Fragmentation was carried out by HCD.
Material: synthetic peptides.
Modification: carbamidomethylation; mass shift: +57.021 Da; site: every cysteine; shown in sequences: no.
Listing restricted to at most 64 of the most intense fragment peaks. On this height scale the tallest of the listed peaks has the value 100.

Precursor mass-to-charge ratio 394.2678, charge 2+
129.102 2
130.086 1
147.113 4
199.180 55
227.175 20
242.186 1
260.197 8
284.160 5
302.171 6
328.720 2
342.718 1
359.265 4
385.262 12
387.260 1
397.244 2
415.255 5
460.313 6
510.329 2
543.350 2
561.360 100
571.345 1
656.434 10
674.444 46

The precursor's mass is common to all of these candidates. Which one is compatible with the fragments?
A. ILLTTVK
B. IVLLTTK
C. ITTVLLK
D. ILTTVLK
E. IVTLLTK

Option D.

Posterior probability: 0.99
Identified fragments: 147.113 -> y1, 260.197 -> y2, 359.265 -> y3, 460.313 -> y4, 561.360 -> y5, 674.444 -> y6, 227.175 -> b2, 129.102 -> y1-H2O, 130.086 -> y1-NH3, 242.186 -> y2-H2O, 543.350 -> y5-H2O, 656.434 -> y6-H2O, 328.720 -> y6-H2O^2, 510.329 -> b5-H2O, 199.180 -> a2, 385.262 -> precursor-H2O^2, 284.160 -> internal TTV-H2O, 302.171 -> internal TTV, 415.255 -> internal LTTV